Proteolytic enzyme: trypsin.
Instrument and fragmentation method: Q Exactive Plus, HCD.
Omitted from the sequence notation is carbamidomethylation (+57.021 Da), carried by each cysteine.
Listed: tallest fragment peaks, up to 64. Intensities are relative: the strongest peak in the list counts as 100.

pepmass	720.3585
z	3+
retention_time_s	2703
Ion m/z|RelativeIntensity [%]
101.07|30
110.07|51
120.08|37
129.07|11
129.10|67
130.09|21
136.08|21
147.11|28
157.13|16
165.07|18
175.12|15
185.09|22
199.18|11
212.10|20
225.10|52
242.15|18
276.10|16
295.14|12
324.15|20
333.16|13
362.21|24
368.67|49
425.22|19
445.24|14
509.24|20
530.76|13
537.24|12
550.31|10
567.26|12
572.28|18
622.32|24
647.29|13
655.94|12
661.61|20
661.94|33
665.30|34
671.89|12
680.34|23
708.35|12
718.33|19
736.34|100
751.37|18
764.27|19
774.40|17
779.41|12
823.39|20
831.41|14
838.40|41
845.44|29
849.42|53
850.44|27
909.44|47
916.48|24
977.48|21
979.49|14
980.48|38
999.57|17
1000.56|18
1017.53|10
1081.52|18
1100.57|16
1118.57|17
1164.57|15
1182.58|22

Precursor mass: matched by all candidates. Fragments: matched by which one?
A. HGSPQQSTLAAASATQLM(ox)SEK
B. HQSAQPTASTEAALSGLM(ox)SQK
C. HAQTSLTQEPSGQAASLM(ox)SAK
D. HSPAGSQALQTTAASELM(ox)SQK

Answer: D (HSPAGSQALQTTAASELM(ox)SQK).

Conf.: 0.90
Annotation:
ion	m/z
Imm-Q	101.07
Imm-H	110.07
AG internal	129.07
y1-H2O	129.10
y1-NH3	130.09
y1	147.11
SP internal	185.09
b2	225.10
LQ internal	242.15
b7-H2O²⁺	324.15
b7²⁺	333.16
y3	362.21
b8²⁺	368.67
b9²⁺	425.22
y4-CH4SO	445.24
y4	509.24
b11-H2O²⁺	530.76
b6	537.24
y5	622.32
b7-H2O	647.29
b7	665.30
a8	708.35
b8-H2O	718.33
b8	736.34
y6	751.37
y7-CH4SO	774.40
b9-H2O	831.41
y7	838.40
y8-CH4SO	845.44
b9	849.42
y8	909.44
y9-CH4SO	916.48
b10	977.48
y9	980.48
y10-CH4SO	1017.53
y10	1081.52
y11-CH4SO	1118.57
y11-H2O	1164.57
y11	1182.58